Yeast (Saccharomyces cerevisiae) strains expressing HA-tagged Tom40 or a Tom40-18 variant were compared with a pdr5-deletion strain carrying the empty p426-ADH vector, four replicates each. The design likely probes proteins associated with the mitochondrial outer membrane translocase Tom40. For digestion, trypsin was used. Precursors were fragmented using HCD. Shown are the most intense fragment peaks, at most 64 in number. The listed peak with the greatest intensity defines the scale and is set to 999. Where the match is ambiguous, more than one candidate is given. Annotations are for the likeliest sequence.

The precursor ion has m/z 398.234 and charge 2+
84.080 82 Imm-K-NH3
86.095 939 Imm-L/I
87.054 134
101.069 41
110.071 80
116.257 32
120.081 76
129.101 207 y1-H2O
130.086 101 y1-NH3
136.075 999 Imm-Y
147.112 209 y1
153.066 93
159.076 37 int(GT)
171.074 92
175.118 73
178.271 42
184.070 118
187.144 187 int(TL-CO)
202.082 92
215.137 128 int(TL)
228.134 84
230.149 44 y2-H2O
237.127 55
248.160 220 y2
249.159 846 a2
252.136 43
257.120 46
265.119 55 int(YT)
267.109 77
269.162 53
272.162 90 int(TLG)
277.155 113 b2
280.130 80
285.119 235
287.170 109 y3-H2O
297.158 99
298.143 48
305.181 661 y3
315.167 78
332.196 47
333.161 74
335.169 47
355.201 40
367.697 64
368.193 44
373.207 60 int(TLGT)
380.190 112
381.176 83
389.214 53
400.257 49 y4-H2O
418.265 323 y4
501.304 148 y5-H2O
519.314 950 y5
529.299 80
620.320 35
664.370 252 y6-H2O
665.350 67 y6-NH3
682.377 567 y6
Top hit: LYTLGTK
Match confidence: very high, 99%
Runners-up: -
Chemical formula: C37H62N8O11; Theoretical neutral mass: 794.4538 Da; Intensity explained: 75%; Bonds covered: 6 of 6; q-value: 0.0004